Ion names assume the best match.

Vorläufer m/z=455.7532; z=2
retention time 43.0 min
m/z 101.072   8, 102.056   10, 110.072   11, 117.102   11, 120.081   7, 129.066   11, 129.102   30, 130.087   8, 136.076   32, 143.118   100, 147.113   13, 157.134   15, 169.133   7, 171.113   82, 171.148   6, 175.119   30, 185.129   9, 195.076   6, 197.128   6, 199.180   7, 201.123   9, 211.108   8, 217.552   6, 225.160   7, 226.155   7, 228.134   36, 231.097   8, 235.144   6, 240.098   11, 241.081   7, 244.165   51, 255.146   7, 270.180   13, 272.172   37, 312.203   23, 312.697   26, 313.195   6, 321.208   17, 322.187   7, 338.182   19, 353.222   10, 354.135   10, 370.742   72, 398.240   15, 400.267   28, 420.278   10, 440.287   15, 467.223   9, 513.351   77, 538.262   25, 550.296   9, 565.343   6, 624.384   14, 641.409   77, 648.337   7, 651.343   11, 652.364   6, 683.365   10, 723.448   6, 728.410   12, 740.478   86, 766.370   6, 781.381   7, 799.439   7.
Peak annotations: 101.072 -> imm. Q | 129.102 -> y1-18 | 130.087 -> y1-17 | 147.113 -> y1 | 211.108 -> b2-17 | 226.155 -> y2-18 | 228.134 -> b2 | 244.165 -> y2 | 338.182 -> b3-18 | 440.287 -> y4 | 683.365 -> y6
Possible sequences:
- NLQDPVPK (highly likely)
Modifications: none
Elemental formula: C40H67N11O13
Mass error: -0.1 ppm
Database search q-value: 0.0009
Protein match: Centromere-associated protein E (CENPE, Q02224)
Protein positions: 2630-2637
Measured neutral mass: 909.492 Da
Apparently also in the isolation window: AVVQLKPR/2 at m/z 455.80, with 171.113 -> b2 | 175.119 -> y1 | 270.180 -> b3 | 272.172 -> y2 | 398.240 -> b4 | 400.267 -> y3 | 513.351 -> y4 | 641.409 -> y5 | 740.478 -> y6

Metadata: In terms of species, the sample is from Homo sapiens. Recorded for this sample: material: brain tissue; clinical group: control. Digest: trypsin. Data were collected with HCD fragmentation on Q Exactive HF.